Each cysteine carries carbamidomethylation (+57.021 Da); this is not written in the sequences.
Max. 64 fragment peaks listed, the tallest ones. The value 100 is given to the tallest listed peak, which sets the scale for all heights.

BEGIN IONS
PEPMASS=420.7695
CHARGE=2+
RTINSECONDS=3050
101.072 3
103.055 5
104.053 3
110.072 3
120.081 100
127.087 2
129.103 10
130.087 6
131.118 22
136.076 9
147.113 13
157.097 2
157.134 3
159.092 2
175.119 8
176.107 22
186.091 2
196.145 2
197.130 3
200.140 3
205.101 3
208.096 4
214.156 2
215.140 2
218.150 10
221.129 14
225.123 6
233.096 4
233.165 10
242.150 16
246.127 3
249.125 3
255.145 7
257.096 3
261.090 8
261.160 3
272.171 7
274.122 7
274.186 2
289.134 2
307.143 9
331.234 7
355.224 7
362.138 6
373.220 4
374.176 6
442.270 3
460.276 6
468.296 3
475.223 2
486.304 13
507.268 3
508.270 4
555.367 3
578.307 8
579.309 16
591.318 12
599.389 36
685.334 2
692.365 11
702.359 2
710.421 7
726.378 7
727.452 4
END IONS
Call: LQILTPR
Match confidence: 99%
Close rivals: none
Molecular formula: C38H69N11O10 | Calculated monoisotopic mass: 839.5229 Da | Matched intensity: 24% | Cleavages seen: 6 of 6 | Stretches of unproven order: none
Peak identities:
y(1)+ +R	175.119
y(2)+ +P	272.171
y(3)+ +T	373.220
y(4)+ +L	486.304
y(5)+ +I	599.389
y(6)+ +Q	727.452
b(2)+ +LQ	242.150
y(2)-NH3+	255.145
y(4)-H2O+	468.296
y(6)-NH3+	710.421
y(6)-H2O++	355.224
b(2)-NH3+	225.123
a(2)+	214.156
immonium Q	101.072

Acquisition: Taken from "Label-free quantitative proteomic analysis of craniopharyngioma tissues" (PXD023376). The biological material was derived from Homo sapiens. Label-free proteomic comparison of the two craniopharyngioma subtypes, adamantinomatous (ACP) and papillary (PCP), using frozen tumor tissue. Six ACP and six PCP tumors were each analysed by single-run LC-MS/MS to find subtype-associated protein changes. Frozen tumor tissue digested with trypsin; label-free nanoLC-MS/MS on Ultimate 3000 RSLC with EASY-Spray C18 50 cm column coupled to Q Exactive Plus, data-dependent top-15 HCD acquisition. Sample details: material: tumor tissue; clinical group: adamantinomatous craniopharyngioma. For digestion, trypsin was used. Setup: Q Exactive Plus, HCD.